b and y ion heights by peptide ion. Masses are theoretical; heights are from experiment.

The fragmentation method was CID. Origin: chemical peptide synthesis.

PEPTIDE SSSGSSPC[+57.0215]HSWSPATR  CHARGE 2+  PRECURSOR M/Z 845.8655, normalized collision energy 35
1198.542 -- 1000 = y10
804.400 -- 754 = y7
531.289 -- 508 = y5
444.169 -- 431 = b9^2
444.257 -- 431 = y4
758.810 -- 417 = b15^2
758.833 -- 417 = y14^2
717.368 -- 399 = y6
599.775 -- 374 = y10^2
941.459 -- 370 = y8
1247.475 -- 286 = b12
643.291 -- 238 = y11^2
887.331 -- 229 = b9
1160.443 -- 226 = b11
802.350 -- 204 = y15^2
715.318 -- 195 = y13^2
974.363 -- 185 = b10
750.272 -- 141 = b8
1285.574 -- 116 = y11
1101.489 -- 105 = y9
686.807 -- 95 = y12^2
1516.612 -- 50 = b15
1516.660 -- 50 = y14
471.233 -- 46 = y8^2
551.248 -- 40 = y9^2
1415.564 -- 33 = b14
1429.628 -- 24 = y13
276.167 -- 19 = y2
1372.606 -- 19 = y12
493.189 -- 17 = b6
347.204 -- 11 = y3
624.241 -- 11 = b12^2
319.125 -- 10 = b4
708.286 -- 10 = b14^2
406.157 -- 9 = b5
590.242 -- 5 = b7
1344.527 -- 3 = b13
262.103 -- 2 = b3

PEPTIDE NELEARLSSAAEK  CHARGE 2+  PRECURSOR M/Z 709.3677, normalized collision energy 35
1271.623 -- 1000 = b12
587.825 -- 908 = y11^2
1142.580 -- 873 = b11
1071.543 -- 548 = b10
932.516 -- 516 = y9
1061.559 -- 354 = y10
505.262 -- 322 = y5
913.474 -- 301 = b8
592.294 -- 268 = y6
652.346 -- 256 = y12^2
466.762 -- 249 = y9^2
1174.643 -- 214 = y11
1000.506 -- 210 = b9
357.177 -- 192 = b3
357.182 -- 192 = b6^2
347.193 -- 183 = y3
826.442 -- 168 = b7
418.230 -- 153 = y4
276.155 -- 147 = y2
244.093 -- 135 = b2
861.479 -- 115 = y8
713.358 -- 90 = b6
486.219 -- 79 = b4
636.315 -- 78 = b12^2
531.283 -- 68 = y10^2
536.275 -- 67 = b10^2
557.257 -- 61 = b5
457.241 -- 54 = b8^2
571.794 -- 38 = b11^2
431.243 -- 27 = y8^2
413.725 -- 16 = b7^2
1303.685 -- 7 = y12
353.193 -- 6 = y7^2

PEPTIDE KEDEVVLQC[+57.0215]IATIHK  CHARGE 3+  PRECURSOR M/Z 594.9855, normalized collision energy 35
827.927 -- 1000 = y14^2
569.341 -- 975 = y5
700.351 -- 962 = b6
842.455 -- 948 = y7
682.425 -- 724 = y6
818.922 -- 694 = b14^2
813.435 -- 561 = b7
551.266 -- 560 = b9^2
498.303 -- 539 = y4
542.303 -- 449 = y9^2
970.514 -- 326 = y8
763.406 -- 310 = y13^2
421.731 -- 223 = y7^2
601.283 -- 222 = b5
941.494 -- 221 = b8
199.132 -- 176 = y3^2
341.716 -- 171 = y6^2
485.761 -- 155 = y8^2
284.172 -- 143 = y2
397.256 -- 127 = y3
502.214 -- 122 = b4
1101.525 -- 117 = b9
407.221 -- 116 = b7^2
471.251 -- 105 = b8^2
641.371 -- 103 = y11^2
705.892 -- 100 = y12^2
373.172 -- 94 = b3
1083.598 -- 83 = y9
643.326 -- 59 = b11^2
350.679 -- 57 = b6^2
258.145 -- 56 = b2
693.850 -- 55 = b12^2
607.808 -- 54 = b10^2
285.174 -- 46 = y5^2
750.392 -- 38 = b13^2
1499.777 -- 29 = b13
187.090 -- 21 = b3^2
1214.609 -- 15 = b10
301.145 -- 13 = b5^2
1285.646 -- 10 = b11
1182.666 -- 10 = y10
1281.735 -- 4 = y11
1386.693 -- 2 = b12

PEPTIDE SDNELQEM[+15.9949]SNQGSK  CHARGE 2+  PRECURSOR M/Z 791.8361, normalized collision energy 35
896.378 -- 1000 = y8
1024.436 -- 896 = y9
1137.521 -- 501 = y10
620.300 -- 444 = y6
767.335 -- 421 = y7
690.807 -- 341 = y12^2
559.236 -- 287 = b5
687.294 -- 285 = b6
1292.506 -- 236 = b11
446.152 -- 224 = b4
963.372 -- 192 = b8
533.268 -- 172 = y5
291.166 -- 161 = y3
816.337 -- 126 = b7
1164.447 -- 117 = b10
419.225 -- 111 = y4
1266.563 -- 98 = y11
1050.404 -- 81 = b9
633.785 -- 76 = y11^2
1436.559 -- 76 = b13
1349.527 -- 63 = b12
569.264 -- 60 = y10^2
748.320 -- 38 = y13^2
317.109 -- 31 = b3
234.145 -- 20 = y2
384.171 -- 6 = y7^2

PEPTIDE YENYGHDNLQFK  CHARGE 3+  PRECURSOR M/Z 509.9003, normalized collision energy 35
618.294 -- 1000 = y10^2
682.815 -- 271 = y11^2
293.113 -- 99 = b2
561.272 -- 88 = y9^2
479.741 -- 82 = y8^2
764.300 -- 26 = b6
764.394 -- 26 = y6
294.181 -- 25 = y2
649.367 -- 16 = y5
451.230 -- 16 = y7^2
958.474 -- 15 = y8
407.156 -- 12 = b3
382.654 -- 10 = b6^2
382.701 -- 10 = y6^2
497.188 -- 8 = b8^2
535.324 -- 7 = y4
422.240 -- 6 = y3
901.453 -- 6 = y7
691.294 -- 6 = b11^2
553.731 -- 6 = b9^2
570.219 -- 5 = b4
147.113 -- 4 = y1
627.241 -- 2 = b5
268.166 -- 1 = y4^2
1121.537 -- 1 = y9
1106.454 -- 1 = b9
1234.512 -- 1 = b10
879.327 -- 1 = b7
1235.580 -- 1 = y10
993.370 -- 1 = b8
325.187 -- 1 = y5^2

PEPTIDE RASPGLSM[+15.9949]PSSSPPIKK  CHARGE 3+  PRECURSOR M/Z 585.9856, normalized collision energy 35
940.546 -- 1000 = y9
816.403 -- 818 = b8
470.777 -- 757 = y9^2
669.368 -- 477 = b7
669.429 -- 477 = y6
756.461 -- 331 = y7
469.252 -- 260 = b5
544.264 -- 143 = b11^2
544.294 -- 143 = y10^2
843.493 -- 125 = y8
408.705 -- 101 = b8^2
500.748 -- 89 = b10^2
315.178 -- 87 = b3
1174.552 -- 71 = b12
1174.614 -- 71 = y11
721.390 -- 68 = y14^2
335.188 -- 67 = b7^2
335.218 -- 67 = y6^2
485.345 -- 62 = y4
291.672 -- 61 = b6^2
291.702 -- 61 = y5^2
741.375 -- 52 = b15^2
805.422 -- 51 = b16^2
275.208 -- 38 = y2
582.336 -- 36 = b6
582.397 -- 36 = y5
457.232 -- 32 = b9^2
1087.520 -- 31 = b11
1087.582 -- 31 = y10
800.424 -- 28 = y16^2
235.130 -- 25 = b5^2
228.146 -- 23 = b2
412.230 -- 18 = b4
636.306 -- 18 = b13^2
422.250 -- 15 = y8^2
1000.488 -- 14 = b10
388.292 -- 12 = y3
764.906 -- 11 = y15^2
1481.742 -- 9 = b15
644.352 -- 5 = y12^2
913.456 -- 5 = b9
243.176 -- 4 = y4^2
206.619 -- 3 = b4^2
1344.719 -- 2 = y13

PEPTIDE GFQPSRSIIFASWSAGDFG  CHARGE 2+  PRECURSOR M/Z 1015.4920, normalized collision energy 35
986.542 -- 1000 = b9
1204.647 -- 767 = b11
977.976 -- 508 = b18^2
1044.442 -- 416 = y10
1133.610 -- 381 = b10
1477.759 -- 378 = b13
904.442 -- 357 = b17^2
873.458 -- 345 = b8
1291.679 -- 255 = b12
849.418 -- 252 = y16^2
826.337 -- 247 = y8
739.305 -- 222 = y7
739.383 -- 222 = b13^2
897.374 -- 212 = y9
553.225 -- 146 = y6
1157.526 -- 136 = y11
1697.828 -- 134 = y16
1564.791 -- 126 = b14
913.447 -- 98 = y17^2
646.343 -- 83 = b12^2
1635.828 -- 78 = b15
782.899 -- 44 = b14^2
757.375 -- 42 = y14^2
818.418 -- 42 = b15^2
673.342 -- 41 = b6
760.374 -- 32 = b7
466.193 -- 27 = y5
430.208 -- 23 = b4
1513.743 -- 19 = y14
1357.642 -- 18 = y13
517.241 -- 16 = b5
1807.876 -- 10 = b17

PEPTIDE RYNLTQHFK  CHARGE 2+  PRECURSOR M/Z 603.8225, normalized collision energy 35
457.236 -- 1000 = b7^2
776.405 -- 784 = b6
530.770 -- 781 = b8^2
913.464 -- 703 = b7
294.181 -- 263 = y2
431.240 -- 198 = y3
559.299 -- 161 = y4
547.299 -- 148 = b4
648.346 -- 126 = b5
1060.532 -- 117 = b8
434.215 -- 88 = b3
660.346 -- 52 = y5
1050.537 -- 42 = y8
444.240 -- 34 = y7^2
887.473 -- 25 = y7
773.430 -- 24 = y6
320.172 -- 22 = b2
525.772 -- 21 = y8^2
388.706 -- 14 = b6^2
387.219 -- 13 = y6^2
280.153 -- 13 = y4^2
274.153 -- 4 = b4^2

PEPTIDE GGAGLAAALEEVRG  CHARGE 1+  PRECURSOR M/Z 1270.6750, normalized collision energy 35
1195.643 -- 1000 = b13
1213.654 -- 456 = y13
1156.632 -- 282 = y12
460.251 -- 257 = y4
844.452 -- 212 = y8
1085.595 -- 179 = y11
915.489 -- 176 = y9
773.415 -- 170 = y7
1039.542 -- 138 = b12
1028.573 -- 125 = y10
702.378 -- 119 = y6
940.473 -- 103 = b11
811.431 -- 93 = b10
569.304 -- 84 = b8
682.388 -- 60 = b9
498.267 -- 56 = b7
589.294 -- 47 = y5
427.230 -- 24 = b6
356.193 -- 2 = b5

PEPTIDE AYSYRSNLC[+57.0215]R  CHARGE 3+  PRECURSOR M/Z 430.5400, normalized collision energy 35
528.256 -- 1000 = y8^2
235.108 -- 189 = b2
421.693 -- 131 = b7^2
484.740 -- 48 = y7^2
485.203 -- 48 = b4
609.788 -- 47 = y9^2
403.208 -- 34 = y6^2
649.309 -- 32 = y5
175.119 -- 31 = y1
321.156 -- 23 = b5^2
322.140 -- 22 = b3
448.234 -- 15 = y3
364.672 -- 14 = b6^2
728.336 -- 12 = b6
641.304 -- 11 = b5
325.158 -- 11 = y5^2
562.277 -- 6 = y4
224.620 -- 4 = y3^2
478.235 -- 3 = b8^2
968.473 -- 1 = y7
168.078 -- 1 = y2^2

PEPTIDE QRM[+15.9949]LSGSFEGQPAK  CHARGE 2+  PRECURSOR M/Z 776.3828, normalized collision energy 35
315.203 -- 1000 = y3
712.354 -- 866 = y13^2
500.283 -- 736 = y5
1237.563 -- 695 = b11
1052.483 -- 485 = b9
632.318 -- 264 = b5
629.325 -- 172 = y6
703.330 -- 150 = b13^2
1405.653 -- 105 = b13
619.285 -- 103 = b11^2
689.340 -- 103 = b6
920.447 -- 99 = y9
1007.479 -- 94 = y10
460.727 -- 83 = y9^2
545.286 -- 78 = b4
1109.504 -- 72 = b10
1120.563 -- 67 = y11
634.303 -- 61 = y12^2
443.261 -- 61 = y4
462.224 -- 58 = b8^2
923.440 -- 57 = b8
285.167 -- 55 = b2
1267.599 -- 53 = y12
1423.700 -- 45 = y13
863.426 -- 44 = y8
432.202 -- 39 = b3
432.217 -- 39 = y8^2
504.243 -- 26 = y10^2
555.256 -- 24 = b10^2
1334.616 -- 17 = b12
218.150 -- 14 = y2
388.690 -- 10 = b7^2
388.701 -- 10 = y7^2